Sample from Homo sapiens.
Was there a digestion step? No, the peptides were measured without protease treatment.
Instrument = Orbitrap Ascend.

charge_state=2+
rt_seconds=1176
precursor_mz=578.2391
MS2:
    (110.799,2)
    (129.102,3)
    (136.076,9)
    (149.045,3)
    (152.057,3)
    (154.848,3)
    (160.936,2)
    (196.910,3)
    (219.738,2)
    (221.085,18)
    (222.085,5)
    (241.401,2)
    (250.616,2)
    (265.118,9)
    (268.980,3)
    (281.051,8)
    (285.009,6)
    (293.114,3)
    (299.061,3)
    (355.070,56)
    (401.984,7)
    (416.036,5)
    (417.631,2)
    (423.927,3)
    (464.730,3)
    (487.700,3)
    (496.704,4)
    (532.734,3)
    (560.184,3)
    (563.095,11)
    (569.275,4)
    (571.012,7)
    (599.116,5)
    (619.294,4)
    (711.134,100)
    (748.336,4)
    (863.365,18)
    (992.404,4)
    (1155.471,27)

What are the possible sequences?
- YEDESGHRY - 99%

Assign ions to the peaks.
{"parent": 1155.471, "y7": 863.365, "immonium Y": 136.076, "a2": 265.118, "y8": 992.404, "y8++": 496.704, "y6": 748.336, "y5": 619.294, "b2": 293.114, "b8++": 487.700}

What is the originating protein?
Golgi-associated PDZ and coiled-coil motif-containing protein (GOPC, Q9HD26), residues 383 to 391.

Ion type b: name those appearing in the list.
b2 and b8.